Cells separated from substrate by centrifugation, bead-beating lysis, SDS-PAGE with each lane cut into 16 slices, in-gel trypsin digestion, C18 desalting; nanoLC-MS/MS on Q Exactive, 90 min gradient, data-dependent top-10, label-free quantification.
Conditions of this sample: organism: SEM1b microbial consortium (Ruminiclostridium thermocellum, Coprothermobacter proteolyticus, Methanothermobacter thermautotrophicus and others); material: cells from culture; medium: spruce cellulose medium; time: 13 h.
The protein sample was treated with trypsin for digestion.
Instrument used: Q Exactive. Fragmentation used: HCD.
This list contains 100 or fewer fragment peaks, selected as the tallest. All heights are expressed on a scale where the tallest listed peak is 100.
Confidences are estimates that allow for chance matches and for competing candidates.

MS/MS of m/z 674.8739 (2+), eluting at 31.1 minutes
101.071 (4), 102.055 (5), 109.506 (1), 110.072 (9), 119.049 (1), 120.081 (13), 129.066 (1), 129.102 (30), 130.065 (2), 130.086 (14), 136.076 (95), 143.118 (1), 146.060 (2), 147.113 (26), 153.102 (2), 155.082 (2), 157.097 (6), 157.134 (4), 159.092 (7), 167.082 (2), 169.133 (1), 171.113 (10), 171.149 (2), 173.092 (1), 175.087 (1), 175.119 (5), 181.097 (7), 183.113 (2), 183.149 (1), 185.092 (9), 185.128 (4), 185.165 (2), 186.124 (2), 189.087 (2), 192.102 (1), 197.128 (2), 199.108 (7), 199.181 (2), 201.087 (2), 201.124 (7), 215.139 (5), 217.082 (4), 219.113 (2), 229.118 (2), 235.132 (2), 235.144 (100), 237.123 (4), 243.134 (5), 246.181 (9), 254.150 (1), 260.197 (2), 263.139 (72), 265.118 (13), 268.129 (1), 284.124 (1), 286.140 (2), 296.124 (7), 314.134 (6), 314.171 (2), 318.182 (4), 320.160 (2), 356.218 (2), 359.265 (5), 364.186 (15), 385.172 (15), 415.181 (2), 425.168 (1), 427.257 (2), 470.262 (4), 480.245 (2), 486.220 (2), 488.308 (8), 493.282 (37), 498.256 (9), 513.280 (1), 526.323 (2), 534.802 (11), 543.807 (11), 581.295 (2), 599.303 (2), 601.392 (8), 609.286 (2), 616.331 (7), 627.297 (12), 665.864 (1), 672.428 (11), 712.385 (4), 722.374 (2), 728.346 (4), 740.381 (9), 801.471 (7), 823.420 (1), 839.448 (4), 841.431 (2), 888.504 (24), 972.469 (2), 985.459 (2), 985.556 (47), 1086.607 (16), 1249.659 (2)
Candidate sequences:
#1 VYTPSEAIELVK - 0.99
Modified residues: none
Error: +3.5 ppm
Protein match: Large ribosomal subunit protein uL1 (rplA, B5Y933)
Position in protein: 17-28
Taxon: Coprothermobacter proteolyticus
Observed mass: 1347.733 Da
Stretches of unproven order: none
Peak annotations: imm E at 102.055 | y1-H2O at 129.102 | y1-NH3 at 130.086 | imm Y at 136.076 | y1 at 147.113 | int. PS-CO at 157.097 | int. AI-CO at 157.134 | int. PS-H2O at 167.082 | int. TP-CO at 171.113 | int. EA-CO at 173.092 | int. TP-H2O at 181.097 | int. PS at 185.092 | int. AI at 185.128 | int. SE-CO at 189.087 | int. TP at 199.108 | int. EA at 201.087 | int. IE-CO at 215.139 | int. SE at 217.082 | a2 at 235.144 | int. YT-CO at 237.123 | int. IE at 243.134 | y2 at 246.181 | b2 at 263.139 | int. YT at 265.118 | int. TPS-H2O at 268.129 | int. TPS at 286.140 | int. PSE-H2O at 296.124 | int. PSE at 314.134 | int. EAI at 314.171 | int. IEL at 356.218 | y3 at 359.265 | b3 at 364.186 | int. PSEA at 385.172 | int. TPSE at 415.181 | int. AIEL at 427.257 | y4 at 488.308 | y9^2+ at 493.282 | int. PSEAI at 498.256 | y10-H2O^2+ at 534.802 | y10^2+ at 543.807 | y5 at 601.392 | y11-H2O^2+ at 616.331 | int. PSEAIE at 627.297 | precursor-H2O^2+ at 665.864 | y6 at 672.428 | y7 at 801.471 | y8 at 888.504 | b9-H2O at 972.469 | y9 at 985.556 | y10 at 1086.607 | y11 at 1249.659